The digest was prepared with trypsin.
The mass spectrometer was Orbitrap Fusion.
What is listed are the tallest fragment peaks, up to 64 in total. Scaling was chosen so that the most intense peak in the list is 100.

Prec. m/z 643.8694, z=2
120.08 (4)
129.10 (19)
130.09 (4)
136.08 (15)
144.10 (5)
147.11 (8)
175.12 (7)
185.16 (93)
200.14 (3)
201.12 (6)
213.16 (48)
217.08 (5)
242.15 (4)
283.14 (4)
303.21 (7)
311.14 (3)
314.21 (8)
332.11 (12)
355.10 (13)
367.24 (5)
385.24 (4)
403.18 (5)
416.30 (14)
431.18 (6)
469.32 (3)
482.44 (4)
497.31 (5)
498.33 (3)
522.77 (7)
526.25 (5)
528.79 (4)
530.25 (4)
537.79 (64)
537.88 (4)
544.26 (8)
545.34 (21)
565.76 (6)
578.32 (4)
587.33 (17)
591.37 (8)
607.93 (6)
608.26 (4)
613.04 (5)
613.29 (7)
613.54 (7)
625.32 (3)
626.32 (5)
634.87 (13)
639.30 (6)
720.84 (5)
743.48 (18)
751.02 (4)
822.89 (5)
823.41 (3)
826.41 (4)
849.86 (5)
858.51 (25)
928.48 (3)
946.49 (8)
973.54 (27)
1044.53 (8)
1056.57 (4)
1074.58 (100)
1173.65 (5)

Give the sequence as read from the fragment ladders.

Precursor m/z 643.8694 at 2+ works out to 1285.724 Da neutral mass.

From the C-terminus, the y series, with water plus one proton (19.018) as its origin:
y1 147.11: +128.09 = K
y2 303.21: +156.10 = R
y3 416.30: +113.09 = L/I
y4 545.34: +129.04 = E
y6 743.48: +198.14 = perhaps V + V
y7 858.51: +115.03 = D
y8 973.54: +115.03 = D
y9 1074.58: +101.04 = T
y10 1173.65: +99.07 = V
What is left from the last y ion to MH+: 113.08 = L/I

From the N-terminus, the b series, with one proton (1.007) as its origin:
b2 213.16: +212.15 = tentatively L/I + V, order unknown
b3 314.21: +101.05 = T
b5 544.26: +230.05 = perhaps D + D

So far the sequence reads LVTDD[198.14]ELRK, with masses in place of the unread parts. L = Leu or Ile.

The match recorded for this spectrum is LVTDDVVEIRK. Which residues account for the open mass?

VV weighs 198.137, for the gap of 198.14.
Total: 1285.724 Da calculated, 1285.724 Da from the precursor.

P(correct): 0.99
Marked peaks:
y1-H2O+	129.10
y1-NH3+	130.09
y1+	147.11
a2+	185.16
internal VT	201.12
b2+	213.16
internal TD	217.08
y2+	303.21
b3+	314.21
internal TDD	332.11
y3+	416.30
internal VTDD	431.18
b5-H2O+	526.25
y9-H2O++	528.79
y9++	537.79
b5+	544.26
y4+	545.34
y10++	587.33
b6-H2O+	625.32
precursor-H2O++	634.87
y6+	743.48
y7+	858.51
y8+	973.54
y9-H2O+	1056.57
y9+	1074.58
y10+	1173.65